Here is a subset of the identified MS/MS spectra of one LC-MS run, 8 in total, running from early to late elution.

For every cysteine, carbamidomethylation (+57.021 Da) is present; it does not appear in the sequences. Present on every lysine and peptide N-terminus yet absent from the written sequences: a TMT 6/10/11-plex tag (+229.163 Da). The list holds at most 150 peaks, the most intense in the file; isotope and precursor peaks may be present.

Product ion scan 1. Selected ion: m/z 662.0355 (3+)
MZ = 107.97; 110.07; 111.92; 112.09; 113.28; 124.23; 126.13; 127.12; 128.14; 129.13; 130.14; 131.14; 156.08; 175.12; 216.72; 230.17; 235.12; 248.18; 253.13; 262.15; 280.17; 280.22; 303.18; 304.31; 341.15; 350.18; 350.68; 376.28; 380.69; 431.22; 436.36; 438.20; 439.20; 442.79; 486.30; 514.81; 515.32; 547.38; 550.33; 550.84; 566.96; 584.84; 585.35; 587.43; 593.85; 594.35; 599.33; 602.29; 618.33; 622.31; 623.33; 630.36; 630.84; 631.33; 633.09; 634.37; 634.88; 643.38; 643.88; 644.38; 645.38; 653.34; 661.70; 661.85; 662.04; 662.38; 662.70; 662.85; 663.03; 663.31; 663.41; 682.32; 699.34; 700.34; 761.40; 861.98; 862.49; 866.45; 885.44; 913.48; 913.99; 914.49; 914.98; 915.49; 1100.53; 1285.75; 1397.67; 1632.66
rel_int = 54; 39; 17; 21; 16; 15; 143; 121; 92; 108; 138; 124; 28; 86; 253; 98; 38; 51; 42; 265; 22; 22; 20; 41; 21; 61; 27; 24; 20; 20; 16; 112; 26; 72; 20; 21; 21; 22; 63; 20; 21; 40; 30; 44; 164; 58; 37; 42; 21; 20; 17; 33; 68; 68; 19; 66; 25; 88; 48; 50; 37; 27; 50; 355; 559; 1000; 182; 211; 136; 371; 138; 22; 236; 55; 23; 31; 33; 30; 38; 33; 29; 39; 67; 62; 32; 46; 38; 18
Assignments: y1 at 175.12 | y2 at 262.15 | y5 at 602.29 | y6 at 699.34 | y6 2+ at 350.18 | y8 at 885.44 | y11 at 1100.53 | y14 at 1397.67 | b1 at 587.43 | b4 2+ at 442.79 | b5 2+ at 486.30 | b6 2+ at 514.81 | b7 2+ at 550.33 | b8 2+ at 593.85 | b9 at 1285.75 | b9 2+ at 643.38 | b13 2+ at 861.98 | y6-NH3 at 682.32 | b8-H2O 2+ at 584.84 | b9-H2O 2+ at 634.37 | parent 3+ at 662.04 | internal PQD at 341.15 | internal PPQD at 438.20 | immonium R-NH3 at 112.09 | cleaved tag at 230.17 | tag reporter at 126.13 | tag reporter at 127.12 | tag reporter at 128.14 | tag reporter at 129.13 | tag reporter at 130.14 | tag reporter at 131.14 | y6 2+ isotope at 350.68 | internal PPQD isotope at 439.20 | b7 2+ isotope at 550.84 | b8-H2O 2+ isotope at 585.35 | b8 2+ isotope at 594.35 | b9-H2O 2+ isotope at 634.88 | b9 2+ isotope at 643.88 | b9 2+ 2nd isotope at 644.38 | y6 isotope at 700.34 | b13 2+ isotope at 862.49
Proposed peptides:
1. KPAESGASVPPQDSR (confident, 99%)
Molecular formula: C79[13C]8H144N22[15N]2O28
Precursor mass error: +2.8 ppm

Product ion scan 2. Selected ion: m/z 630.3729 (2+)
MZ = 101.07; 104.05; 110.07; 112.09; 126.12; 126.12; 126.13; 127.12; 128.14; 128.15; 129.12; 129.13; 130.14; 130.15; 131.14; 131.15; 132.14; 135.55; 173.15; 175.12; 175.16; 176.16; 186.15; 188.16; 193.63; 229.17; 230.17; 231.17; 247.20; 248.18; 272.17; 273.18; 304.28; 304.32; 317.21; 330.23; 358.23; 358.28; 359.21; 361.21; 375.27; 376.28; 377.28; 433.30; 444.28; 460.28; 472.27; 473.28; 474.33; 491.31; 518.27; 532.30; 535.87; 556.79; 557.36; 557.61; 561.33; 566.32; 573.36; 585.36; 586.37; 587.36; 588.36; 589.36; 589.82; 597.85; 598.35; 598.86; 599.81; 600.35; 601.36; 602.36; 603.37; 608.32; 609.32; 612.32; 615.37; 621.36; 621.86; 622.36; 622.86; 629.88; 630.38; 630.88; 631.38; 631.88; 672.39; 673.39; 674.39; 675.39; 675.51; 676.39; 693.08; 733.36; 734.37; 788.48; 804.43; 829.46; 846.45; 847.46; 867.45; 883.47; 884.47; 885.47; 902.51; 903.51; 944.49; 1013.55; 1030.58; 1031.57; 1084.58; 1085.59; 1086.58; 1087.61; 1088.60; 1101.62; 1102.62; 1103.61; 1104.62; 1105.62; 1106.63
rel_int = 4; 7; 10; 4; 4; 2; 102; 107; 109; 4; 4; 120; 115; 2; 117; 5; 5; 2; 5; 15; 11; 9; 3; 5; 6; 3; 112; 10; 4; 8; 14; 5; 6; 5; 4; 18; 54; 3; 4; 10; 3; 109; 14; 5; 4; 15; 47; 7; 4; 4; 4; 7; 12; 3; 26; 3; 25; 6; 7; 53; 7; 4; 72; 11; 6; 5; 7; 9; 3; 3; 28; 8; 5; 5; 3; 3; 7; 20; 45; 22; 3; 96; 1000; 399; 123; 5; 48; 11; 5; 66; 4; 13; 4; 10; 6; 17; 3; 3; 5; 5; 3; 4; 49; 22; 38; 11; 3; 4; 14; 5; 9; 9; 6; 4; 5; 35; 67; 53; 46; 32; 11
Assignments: y1 at 376.28 | y2 at 491.31 | y3 at 588.36 | y4 at 675.39 | y5 at 788.48 | y6 at 902.51 | b1 at 358.23 | b2 at 472.27 | b3 at 585.36 | b4 at 672.39 | b6 at 884.47 | b6-NH3 at 867.45 | a1 at 330.23 | a2 at 444.28 | a3 at 557.36 | parent-NH3 2+ at 621.86 | parent 2+ at 630.38 | immonium Q at 101.07 | cleaved tag at 230.17 | tag reporter at 126.12 | tag reporter at 126.12 | tag reporter at 126.13 | tag reporter at 127.12 | tag reporter at 128.14 | tag reporter at 129.13 | tag reporter at 130.14 | tag reporter at 131.14 | tag reporter at 131.15 | tag reporter isotope at 132.14 | cleaved tag isotope at 231.17 | y1 isotope at 377.28 | b2 isotope at 473.28 | y3 isotope at 589.36 | parent-NH3 2+ isotope at 622.36 | parent-NH3 2+ 2nd isotope at 622.86 | parent 2+ isotope at 630.88 | b4 isotope at 673.39 | b4 2nd isotope at 674.39 | y4 isotope at 676.39 | b6 isotope at 885.47 | y6 isotope at 903.51
Proposed peptides:
1. QNISPDK (confident, 99%)
Molecular formula: C49[13C]8H96N12[15N]2O17
Precursor mass error: +2.0 ppm

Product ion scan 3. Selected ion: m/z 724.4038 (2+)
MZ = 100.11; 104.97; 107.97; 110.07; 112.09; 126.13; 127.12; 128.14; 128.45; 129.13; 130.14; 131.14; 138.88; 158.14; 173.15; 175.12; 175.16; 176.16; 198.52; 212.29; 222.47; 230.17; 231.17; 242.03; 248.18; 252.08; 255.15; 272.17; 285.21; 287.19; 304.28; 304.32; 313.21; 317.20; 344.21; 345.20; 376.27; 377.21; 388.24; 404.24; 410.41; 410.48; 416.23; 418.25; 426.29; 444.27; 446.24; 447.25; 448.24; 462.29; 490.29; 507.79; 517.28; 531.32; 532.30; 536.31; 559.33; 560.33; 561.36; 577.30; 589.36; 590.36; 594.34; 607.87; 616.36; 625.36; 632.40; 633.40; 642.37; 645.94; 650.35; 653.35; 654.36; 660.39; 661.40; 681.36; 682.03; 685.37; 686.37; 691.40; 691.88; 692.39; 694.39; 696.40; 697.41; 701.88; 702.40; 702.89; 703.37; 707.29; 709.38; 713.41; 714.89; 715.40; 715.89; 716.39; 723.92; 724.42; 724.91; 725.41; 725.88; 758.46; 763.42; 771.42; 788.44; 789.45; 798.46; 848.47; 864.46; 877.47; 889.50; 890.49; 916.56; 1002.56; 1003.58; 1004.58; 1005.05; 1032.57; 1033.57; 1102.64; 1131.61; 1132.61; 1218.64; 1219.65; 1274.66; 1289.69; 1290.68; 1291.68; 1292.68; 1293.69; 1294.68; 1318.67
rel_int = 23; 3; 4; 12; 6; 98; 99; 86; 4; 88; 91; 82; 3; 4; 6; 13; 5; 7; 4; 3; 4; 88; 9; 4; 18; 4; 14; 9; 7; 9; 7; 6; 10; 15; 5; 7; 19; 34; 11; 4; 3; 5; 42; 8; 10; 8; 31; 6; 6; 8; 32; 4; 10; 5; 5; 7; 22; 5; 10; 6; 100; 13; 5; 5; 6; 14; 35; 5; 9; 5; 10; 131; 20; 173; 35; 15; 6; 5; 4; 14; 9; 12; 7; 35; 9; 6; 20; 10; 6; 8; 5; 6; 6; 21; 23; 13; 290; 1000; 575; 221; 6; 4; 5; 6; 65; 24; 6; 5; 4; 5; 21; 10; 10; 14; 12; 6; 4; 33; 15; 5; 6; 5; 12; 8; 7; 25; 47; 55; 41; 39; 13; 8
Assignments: y1 at 376.27 | y2 at 536.31 | y3 at 650.35 | y4 at 763.42 | y7 at 1032.57 | b1 at 287.19 | b2 at 416.23 | b5 at 685.37 | b6 at 798.46 | y7-H2O 2+ at 507.79 | a2 at 388.24 | parent-H2O 2+ at 715.40 | parent-NH3 2+ at 715.89 | cleaved tag at 230.17 | tag reporter at 126.13 | tag reporter at 127.12 | tag reporter at 128.14 | tag reporter at 129.13 | tag reporter at 130.14 | tag reporter at 131.14 | cleaved tag isotope at 231.17 | b5 isotope at 686.37 | parent-NH3 2+ isotope at 716.39 | y7 isotope at 1033.57
Proposed peptides:
1. GEPATLNCK (probable, 90%)
Molecular formula: C56[13C]8H108N14[15N]2O19S
Precursor mass error: +1.7 ppm
Probable co-eluting peptide: SEITPPPPQPR/2 at m/z 724.41, with y1 at 175.12 | y2 at 272.17 | b2 at 446.24 | b3 at 559.33 | y5 at 594.34 | y7 at 788.44 | y10 at 1131.61

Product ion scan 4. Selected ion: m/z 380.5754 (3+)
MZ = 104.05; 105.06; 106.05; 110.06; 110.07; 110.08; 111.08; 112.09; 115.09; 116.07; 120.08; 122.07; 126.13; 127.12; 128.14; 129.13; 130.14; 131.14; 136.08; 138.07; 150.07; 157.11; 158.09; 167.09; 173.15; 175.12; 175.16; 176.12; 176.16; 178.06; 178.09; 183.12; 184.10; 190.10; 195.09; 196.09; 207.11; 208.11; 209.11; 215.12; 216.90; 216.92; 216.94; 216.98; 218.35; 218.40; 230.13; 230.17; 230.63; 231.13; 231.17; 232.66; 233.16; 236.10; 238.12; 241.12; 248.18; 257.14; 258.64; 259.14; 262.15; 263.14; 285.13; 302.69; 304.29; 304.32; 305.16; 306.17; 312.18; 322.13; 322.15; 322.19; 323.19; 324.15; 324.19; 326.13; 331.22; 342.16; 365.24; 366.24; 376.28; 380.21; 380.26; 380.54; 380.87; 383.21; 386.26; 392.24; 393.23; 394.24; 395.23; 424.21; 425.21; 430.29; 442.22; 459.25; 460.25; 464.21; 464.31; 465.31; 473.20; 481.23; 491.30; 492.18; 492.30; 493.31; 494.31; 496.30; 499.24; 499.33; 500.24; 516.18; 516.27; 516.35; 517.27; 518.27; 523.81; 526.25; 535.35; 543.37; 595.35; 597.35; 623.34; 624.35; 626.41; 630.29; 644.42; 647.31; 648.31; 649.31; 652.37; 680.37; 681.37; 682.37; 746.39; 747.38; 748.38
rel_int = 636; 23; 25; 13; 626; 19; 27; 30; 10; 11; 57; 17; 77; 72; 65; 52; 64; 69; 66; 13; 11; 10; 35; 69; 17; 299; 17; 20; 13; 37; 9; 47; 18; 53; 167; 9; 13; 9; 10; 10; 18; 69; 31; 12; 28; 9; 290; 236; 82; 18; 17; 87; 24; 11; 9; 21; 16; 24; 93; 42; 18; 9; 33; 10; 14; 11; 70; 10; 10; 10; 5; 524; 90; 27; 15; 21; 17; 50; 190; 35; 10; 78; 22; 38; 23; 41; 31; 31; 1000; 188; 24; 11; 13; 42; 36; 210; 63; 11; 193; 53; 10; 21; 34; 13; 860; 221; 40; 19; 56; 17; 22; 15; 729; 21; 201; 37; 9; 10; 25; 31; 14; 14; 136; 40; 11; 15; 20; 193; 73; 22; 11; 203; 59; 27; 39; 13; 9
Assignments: y1 at 175.12 | y2 at 312.18 | y3 at 383.21 | y4 at 496.30 | y5 at 597.35 | b1 at 331.22 | b2 at 430.29 | b3 at 543.37 | b4 at 644.42 | y1-H2O at 157.11 | y1-NH3 at 158.09 | b4-H2O at 626.41 | immonium H at 110.07 | immonium R-NH3 at 112.09 | cleaved tag at 230.17 | tag reporter at 126.13 | tag reporter at 127.12 | tag reporter at 128.14 | tag reporter at 129.13 | tag reporter at 130.14 | tag reporter at 131.14 | immonium H isotope at 111.08 | y1 isotope at 176.12 | cleaved tag isotope at 231.17
Proposed peptides:
1. TVLTIAHR (probable, 85%)
2. TVITIAHR (unlikely, 5%)
Mass alone cannot separate the I and L versions.
Molecular formula: C48[13C]4H91N14[15N]O13
Precursor mass error: +1.6 ppm
Probable co-eluting peptide: YVMGHFR/3 at m/z 380.21, with y2 at 322.19 | y3 at 459.25 | b2 at 492.30 | y4 at 516.27 | b3 at 623.34 | y5 at 647.31 | b4 at 680.37

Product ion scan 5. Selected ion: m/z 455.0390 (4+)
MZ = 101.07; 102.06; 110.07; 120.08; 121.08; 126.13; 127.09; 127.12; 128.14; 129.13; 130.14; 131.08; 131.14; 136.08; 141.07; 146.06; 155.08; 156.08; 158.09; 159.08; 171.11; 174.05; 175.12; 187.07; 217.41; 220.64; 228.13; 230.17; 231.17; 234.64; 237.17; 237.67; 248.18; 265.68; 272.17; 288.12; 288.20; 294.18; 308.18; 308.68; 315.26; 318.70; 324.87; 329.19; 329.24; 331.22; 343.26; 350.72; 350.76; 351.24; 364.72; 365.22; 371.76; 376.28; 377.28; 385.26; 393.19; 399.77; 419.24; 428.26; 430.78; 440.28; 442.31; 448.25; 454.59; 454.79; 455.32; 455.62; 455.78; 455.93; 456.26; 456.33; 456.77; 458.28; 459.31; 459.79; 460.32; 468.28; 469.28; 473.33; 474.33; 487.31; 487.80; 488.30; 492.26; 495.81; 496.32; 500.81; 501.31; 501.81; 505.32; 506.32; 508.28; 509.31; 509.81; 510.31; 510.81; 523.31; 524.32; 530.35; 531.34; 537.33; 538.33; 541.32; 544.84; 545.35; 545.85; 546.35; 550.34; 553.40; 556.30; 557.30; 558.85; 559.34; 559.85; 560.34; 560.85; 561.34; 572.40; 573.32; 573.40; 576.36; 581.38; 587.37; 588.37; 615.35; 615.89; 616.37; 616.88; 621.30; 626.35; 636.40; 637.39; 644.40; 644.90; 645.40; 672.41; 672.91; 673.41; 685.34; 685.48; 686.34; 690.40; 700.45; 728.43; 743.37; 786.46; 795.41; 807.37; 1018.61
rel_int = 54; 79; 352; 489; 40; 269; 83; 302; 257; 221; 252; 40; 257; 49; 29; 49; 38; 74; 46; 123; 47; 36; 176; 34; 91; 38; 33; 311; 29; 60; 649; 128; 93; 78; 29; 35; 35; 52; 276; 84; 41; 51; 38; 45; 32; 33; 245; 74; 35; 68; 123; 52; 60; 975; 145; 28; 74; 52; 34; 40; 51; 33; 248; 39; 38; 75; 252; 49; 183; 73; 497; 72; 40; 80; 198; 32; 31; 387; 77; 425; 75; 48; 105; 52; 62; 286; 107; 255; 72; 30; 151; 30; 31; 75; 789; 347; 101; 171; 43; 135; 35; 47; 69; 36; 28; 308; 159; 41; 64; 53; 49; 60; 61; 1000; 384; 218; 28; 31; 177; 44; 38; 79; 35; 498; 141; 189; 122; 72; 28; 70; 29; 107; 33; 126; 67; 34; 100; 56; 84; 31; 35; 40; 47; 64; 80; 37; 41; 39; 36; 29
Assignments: y1 at 376.28 | y2 at 473.33 | y2 2+ at 237.17 | y3 at 530.35 | y3 2+ at 265.68 | y4 at 587.37 | y5 at 700.45 | b2 2+ at 350.76 | b3 2+ at 430.78 | b5 at 1018.61 | b5 2+ at 509.81 | b6 2+ at 559.34 | b7 2+ at 615.89 | b8 2+ at 644.40 | b9 2+ at 672.91 | y2-H2O at 455.32 | b5-H2O 2+ at 500.81 | b6-H2O 2+ at 550.34 | internal GP-CO at 127.09 | internal GT-CO at 131.08 | internal GT-H2O at 141.07 | internal GP at 155.08 | internal GT at 159.08 | internal LG at 171.11 | internal LGG at 228.13 | cleaved tag at 230.17 | tag reporter at 126.13 | tag reporter at 127.12 | tag reporter at 128.14 | tag reporter at 129.13 | tag reporter at 130.14 | tag reporter at 131.14 | cleaved tag isotope at 231.17 | y2 2+ isotope at 237.67 | y1 isotope at 377.28 | y2 isotope at 474.33 | b5-H2O 2+ isotope at 501.31 | b5-H2O 2+ 2nd isotope at 501.81 | b5 2+ isotope at 510.31 | b5 2+ 2nd isotope at 510.81 | b6 2+ isotope at 559.85 | b6 2+ 2nd isotope at 560.34 | b6 2+ 3rd isotope at 560.85 | y4 isotope at 588.37 | b8 2+ isotope at 644.90 | b8 2+ 2nd isotope at 645.40 | b9 2+ isotope at 673.41
Proposed peptides:
1. KLCGTVLGGPK (confident, 99%)
Molecular formula: C73[13C]12H148N17[15N]3O20S
Precursor mass error: +3.1 ppm

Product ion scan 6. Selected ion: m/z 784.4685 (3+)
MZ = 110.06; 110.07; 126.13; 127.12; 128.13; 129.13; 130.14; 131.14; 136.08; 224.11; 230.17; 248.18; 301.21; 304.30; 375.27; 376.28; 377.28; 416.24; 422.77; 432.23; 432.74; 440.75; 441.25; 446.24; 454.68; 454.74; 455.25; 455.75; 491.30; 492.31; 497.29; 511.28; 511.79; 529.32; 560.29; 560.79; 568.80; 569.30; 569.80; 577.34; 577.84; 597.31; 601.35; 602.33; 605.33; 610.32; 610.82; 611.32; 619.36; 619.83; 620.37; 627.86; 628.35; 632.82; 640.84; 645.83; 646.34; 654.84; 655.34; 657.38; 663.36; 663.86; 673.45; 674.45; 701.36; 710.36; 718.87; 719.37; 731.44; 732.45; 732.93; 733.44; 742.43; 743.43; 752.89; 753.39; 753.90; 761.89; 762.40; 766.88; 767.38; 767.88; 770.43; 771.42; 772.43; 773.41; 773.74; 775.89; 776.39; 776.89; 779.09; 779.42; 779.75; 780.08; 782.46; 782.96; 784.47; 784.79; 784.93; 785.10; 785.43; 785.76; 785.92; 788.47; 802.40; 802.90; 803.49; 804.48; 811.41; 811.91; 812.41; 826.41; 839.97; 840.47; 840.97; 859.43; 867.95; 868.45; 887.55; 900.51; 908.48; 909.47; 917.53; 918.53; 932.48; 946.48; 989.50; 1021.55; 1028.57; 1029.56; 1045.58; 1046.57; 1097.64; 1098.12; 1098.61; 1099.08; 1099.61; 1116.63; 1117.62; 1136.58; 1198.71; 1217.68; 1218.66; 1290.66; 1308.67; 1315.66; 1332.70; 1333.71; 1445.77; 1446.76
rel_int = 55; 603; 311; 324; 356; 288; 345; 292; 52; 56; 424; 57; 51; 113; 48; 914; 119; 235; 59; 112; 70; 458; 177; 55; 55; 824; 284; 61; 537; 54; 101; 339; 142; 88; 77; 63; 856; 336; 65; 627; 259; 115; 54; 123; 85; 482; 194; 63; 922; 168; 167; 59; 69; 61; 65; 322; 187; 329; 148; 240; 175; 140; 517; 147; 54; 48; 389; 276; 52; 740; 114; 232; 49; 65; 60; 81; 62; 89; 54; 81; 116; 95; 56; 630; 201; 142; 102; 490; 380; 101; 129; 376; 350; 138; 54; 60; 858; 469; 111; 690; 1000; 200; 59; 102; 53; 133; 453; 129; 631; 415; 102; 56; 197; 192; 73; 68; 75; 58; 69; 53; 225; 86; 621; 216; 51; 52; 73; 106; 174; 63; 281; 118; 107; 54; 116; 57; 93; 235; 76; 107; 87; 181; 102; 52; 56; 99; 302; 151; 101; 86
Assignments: y1 at 376.28 | y4 at 673.45 | y5 at 788.47 | y6 at 887.55 | y9 at 1198.71 | y10 2+ at 657.38 | b3 2+ at 422.77 | b6 2+ at 577.34 | b7 2+ at 627.86 | b9 2+ at 732.93 | b10 2+ at 782.46 | b11 2+ at 839.97 | parent 3+ at 784.47 | cleaved tag at 230.17 | tag reporter at 126.13 | tag reporter at 127.12 | tag reporter at 128.13 | tag reporter at 129.13 | tag reporter at 130.14 | tag reporter at 131.14 | y1 isotope at 377.28 | b6 2+ isotope at 577.84 | y4 isotope at 674.45 | b10 2+ isotope at 782.96 | parent 3+ isotope at 784.79 | b11 2+ isotope at 840.47 | b11 2+ 2nd isotope at 840.97
Proposed peptides:
1. QEKPPDTPIVDPTVK (confident, 99%)
Molecular formula: C98[13C]12H182N21[15N]3O31
Precursor mass error: +5.1 ppm
Probable co-eluting peptide: ADLQNHLDTAQNALQDK/3 at m/z 785.09, with b2 at 416.24 | y2 at 491.30 | b3 at 529.32 | y3 at 619.36 | y4 at 732.45 | b5 at 771.42 | b6 at 908.48 | y6 at 917.53 | y7 at 1045.58 | y8 at 1116.63 | b8 at 1136.58 | y9 at 1217.68 | b10 at 1308.67 | y10 at 1332.70 | y11 at 1445.77

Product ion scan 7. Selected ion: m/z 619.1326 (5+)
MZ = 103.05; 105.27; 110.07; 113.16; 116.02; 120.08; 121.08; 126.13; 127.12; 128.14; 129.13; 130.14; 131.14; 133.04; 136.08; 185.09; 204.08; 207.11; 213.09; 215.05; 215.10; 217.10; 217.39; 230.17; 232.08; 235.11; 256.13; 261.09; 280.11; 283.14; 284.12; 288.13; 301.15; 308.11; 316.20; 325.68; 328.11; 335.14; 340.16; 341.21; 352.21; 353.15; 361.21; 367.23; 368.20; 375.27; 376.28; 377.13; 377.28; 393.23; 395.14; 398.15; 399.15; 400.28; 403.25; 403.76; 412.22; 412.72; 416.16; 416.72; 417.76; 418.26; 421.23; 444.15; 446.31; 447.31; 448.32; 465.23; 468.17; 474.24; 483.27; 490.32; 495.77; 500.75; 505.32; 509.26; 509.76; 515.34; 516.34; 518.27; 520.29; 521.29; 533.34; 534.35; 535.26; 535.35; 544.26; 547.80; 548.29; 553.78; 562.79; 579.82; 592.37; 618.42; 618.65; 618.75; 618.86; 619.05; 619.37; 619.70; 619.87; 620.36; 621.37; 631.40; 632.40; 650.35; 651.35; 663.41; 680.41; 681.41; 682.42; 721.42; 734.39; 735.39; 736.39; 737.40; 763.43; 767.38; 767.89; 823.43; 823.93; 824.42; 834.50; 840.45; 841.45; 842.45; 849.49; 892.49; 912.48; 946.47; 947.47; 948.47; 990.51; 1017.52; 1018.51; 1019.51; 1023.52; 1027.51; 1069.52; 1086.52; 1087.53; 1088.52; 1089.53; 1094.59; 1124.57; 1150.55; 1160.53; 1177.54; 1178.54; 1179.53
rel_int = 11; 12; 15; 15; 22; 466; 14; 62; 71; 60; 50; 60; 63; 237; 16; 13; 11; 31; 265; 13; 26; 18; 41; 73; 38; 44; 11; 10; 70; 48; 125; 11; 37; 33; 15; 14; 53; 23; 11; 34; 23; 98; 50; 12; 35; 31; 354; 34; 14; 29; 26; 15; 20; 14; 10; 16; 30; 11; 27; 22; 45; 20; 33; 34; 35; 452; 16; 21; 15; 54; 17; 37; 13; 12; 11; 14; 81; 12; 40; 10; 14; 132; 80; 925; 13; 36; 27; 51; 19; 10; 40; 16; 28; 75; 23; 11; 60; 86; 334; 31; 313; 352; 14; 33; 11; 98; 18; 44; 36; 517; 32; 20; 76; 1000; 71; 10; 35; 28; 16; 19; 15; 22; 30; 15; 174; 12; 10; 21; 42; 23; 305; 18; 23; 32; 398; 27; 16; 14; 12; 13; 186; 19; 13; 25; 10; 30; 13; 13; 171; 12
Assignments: y1 at 376.28 | y2 at 447.31 | y3 at 534.35 | y4 at 631.40 | y4 2+ at 316.20 | b4 2+ at 495.77 | b6 2+ at 579.82 | b9 2+ at 767.38 | y3-H2O at 516.34 | internal PSA at 256.13 | internal PQN at 340.16 | internal PACS at 416.16 | immonium F at 120.08 | immonium C(cam) at 133.04 | cleaved tag at 230.17 | tag reporter at 126.13 | tag reporter at 127.12 | tag reporter at 128.14 | tag reporter at 129.13 | tag reporter at 130.14 | tag reporter at 131.14 | immonium F isotope at 121.08 | y1 isotope at 377.28 | y2 isotope at 448.32 | y3 isotope at 535.35 | y4 isotope at 632.40 | b9 2+ isotope at 767.89
Proposed peptides:
1. KENCPACSQLPQNIQFSPSAK (probable, 90%)
Molecular formula: C125[13C]12H222N33[15N]3O40S2
Precursor mass error: +2.2 ppm

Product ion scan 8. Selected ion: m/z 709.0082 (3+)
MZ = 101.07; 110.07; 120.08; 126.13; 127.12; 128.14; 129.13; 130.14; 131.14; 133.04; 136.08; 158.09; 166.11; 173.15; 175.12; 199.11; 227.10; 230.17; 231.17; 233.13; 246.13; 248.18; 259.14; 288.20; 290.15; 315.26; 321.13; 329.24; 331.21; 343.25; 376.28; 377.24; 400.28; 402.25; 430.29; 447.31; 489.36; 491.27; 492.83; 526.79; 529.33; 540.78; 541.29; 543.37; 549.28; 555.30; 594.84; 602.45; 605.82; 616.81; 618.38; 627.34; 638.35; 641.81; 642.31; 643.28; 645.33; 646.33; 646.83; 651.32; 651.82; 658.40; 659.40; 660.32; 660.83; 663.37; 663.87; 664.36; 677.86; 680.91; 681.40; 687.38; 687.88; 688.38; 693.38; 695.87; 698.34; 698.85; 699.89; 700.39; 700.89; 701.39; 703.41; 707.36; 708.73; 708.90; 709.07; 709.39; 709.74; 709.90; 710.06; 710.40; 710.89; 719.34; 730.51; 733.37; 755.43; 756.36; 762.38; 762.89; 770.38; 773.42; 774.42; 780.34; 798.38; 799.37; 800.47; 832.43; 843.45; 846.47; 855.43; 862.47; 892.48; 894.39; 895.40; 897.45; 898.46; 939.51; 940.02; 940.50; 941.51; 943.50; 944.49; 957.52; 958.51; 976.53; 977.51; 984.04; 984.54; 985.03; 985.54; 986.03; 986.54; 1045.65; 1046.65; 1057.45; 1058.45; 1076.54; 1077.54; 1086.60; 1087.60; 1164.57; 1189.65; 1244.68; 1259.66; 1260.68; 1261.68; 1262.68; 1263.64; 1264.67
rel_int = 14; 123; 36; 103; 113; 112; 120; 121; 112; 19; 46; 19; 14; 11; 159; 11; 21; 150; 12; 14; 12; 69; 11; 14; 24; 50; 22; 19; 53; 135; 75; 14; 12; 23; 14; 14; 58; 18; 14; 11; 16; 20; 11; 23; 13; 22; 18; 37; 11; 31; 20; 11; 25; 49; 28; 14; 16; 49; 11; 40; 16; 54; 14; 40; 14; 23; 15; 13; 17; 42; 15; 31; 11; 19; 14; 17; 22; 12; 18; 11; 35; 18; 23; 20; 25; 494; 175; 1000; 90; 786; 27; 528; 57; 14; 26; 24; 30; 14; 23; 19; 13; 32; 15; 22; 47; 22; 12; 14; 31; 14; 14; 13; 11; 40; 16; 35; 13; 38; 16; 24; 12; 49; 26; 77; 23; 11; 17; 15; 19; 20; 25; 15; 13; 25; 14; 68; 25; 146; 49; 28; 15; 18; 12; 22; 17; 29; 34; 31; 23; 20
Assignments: y1 at 175.12 | y2 at 290.15 | y5 at 643.28 | y6 at 756.36 | y7 at 855.43 | b1 at 377.24 | b4 at 638.35 | b5 at 798.38 | b6 at 897.45 | y1-NH3 at 158.09 | y10-CH4SO at 1164.57 | y11-CH4SO at 1263.64 | a5 at 770.38 | immonium H at 110.07 | immonium F at 120.08 | immonium C(cam) at 133.04 | cleaved tag at 230.17 | tag reporter at 126.13 | tag reporter at 127.12 | tag reporter at 128.14 | tag reporter at 129.13 | tag reporter at 130.14 | tag reporter at 131.14 | cleaved tag isotope at 231.17 | b6 isotope at 898.46
Proposed peptides:
1. FFGGCVPEM(ox)VLTHDDR (confident, 99%)
Molecular formula: C90[13C]4H142N23[15N]O28S2
Precursor mass error: +2.6 ppm
Probable co-eluting peptide: LSLDGQNIYNACCTLR/3 at m/z 709.69, with y2 at 288.20 | b2 at 430.29 | b3 at 543.37 | y4 at 549.28 | b4 at 658.40 | y7 at 894.39 | b7 at 957.52 | y8 at 1057.45

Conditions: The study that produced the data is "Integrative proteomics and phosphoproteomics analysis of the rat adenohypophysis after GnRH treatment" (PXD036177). The biological source of the sample is Rattus norvegicus. The study asks how gonadotropin-releasing hormone (GnRH) stimulation changes protein abundance and protein phosphorylation in the rat adenohypophysis, in relation to FSH synthesis and secretion. Male rats received a GnRH analog (gonadorelin) or served as negative controls, three pooled replicates per group. Samples were TMT-labelled, combined, fractionated by high-pH HPLC and analysed for the proteome and an IMAC-enriched phosphoproteome. Sample conditions: material: adenohypophysis; multiplexed conditions: negative control and GnRH (gonadorelin) treated. Protease used: trypsin. These are HCD spectra acquired on Q Exactive HF.